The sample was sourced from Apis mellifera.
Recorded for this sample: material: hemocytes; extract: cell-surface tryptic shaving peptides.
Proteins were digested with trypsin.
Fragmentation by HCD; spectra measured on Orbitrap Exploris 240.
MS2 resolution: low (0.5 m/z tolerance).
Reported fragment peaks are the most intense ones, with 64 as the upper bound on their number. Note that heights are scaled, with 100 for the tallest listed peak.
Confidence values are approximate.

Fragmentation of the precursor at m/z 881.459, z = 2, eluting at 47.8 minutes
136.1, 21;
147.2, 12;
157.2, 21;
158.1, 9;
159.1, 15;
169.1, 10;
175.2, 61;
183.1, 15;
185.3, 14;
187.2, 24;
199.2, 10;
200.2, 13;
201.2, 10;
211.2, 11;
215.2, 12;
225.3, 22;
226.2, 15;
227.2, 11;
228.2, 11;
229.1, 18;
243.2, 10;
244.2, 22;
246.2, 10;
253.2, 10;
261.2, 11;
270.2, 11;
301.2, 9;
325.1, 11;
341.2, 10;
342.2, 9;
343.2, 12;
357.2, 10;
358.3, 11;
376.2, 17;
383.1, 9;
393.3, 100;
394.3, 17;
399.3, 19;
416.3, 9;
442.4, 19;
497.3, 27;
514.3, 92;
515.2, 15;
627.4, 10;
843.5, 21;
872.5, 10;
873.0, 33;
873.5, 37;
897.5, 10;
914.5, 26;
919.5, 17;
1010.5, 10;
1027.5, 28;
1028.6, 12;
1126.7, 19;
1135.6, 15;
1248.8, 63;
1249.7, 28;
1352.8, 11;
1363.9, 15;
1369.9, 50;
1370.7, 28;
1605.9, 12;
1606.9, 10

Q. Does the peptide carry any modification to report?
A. No reportable modification.

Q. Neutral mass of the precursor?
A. 1760.903 Da, found by subtracting 1.00728 from the m/z and multiplying the difference by 2.

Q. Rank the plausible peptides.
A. RLEDLSEAIVQDFAR
Probability: 0.99

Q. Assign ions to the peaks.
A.
* 393.3 = y3
* 514.3 = b4
* 1248.8 = y11
* 175.2 = y1
* 1369.9 = b12
* 1249.7 = y11 M+1
* 1027.5 = b9
* 1370.7 = b12 M+1
* 497.3 = b4-NH3
* 914.5 = b8
* 157.2 = y1-H2O
* 843.5 = b7
* 399.3 = b3
* 1126.7 = b10
* 229.1 = y2-NH3
* 394.3 = y3 M+1
* 376.2 = y3-NH3
* 919.5 = y8
* 515.2 = b4 M+1
* 1135.6 = y10
* 1363.9 = y12
* 1028.6 = b9 M+1
* 1605.9 = y14
* 270.2 = b2
* 1352.8 = b12-NH3
* 1010.5 = b9-NH3
* 1606.9 = y14 M+1
* 246.2 = y2
* 872.5 = prec-H2O++
* 627.4 = b5
* 253.2 = b2-NH3
* 897.5 = b8-NH3

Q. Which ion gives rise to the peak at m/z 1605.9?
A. The annotation at m/z 1605.9 is y14, which stands for the last 14 residues (LEDLSEAIVQDFAR), charge 1+.

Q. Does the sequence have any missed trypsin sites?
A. 1, namely after R1.

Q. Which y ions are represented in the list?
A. y1, y2, y3, y8, y10, y11, y12 and y14.

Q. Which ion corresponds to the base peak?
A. The peak at m/z 393.3 is y3: the last 3 residues (FAR), charge 1+.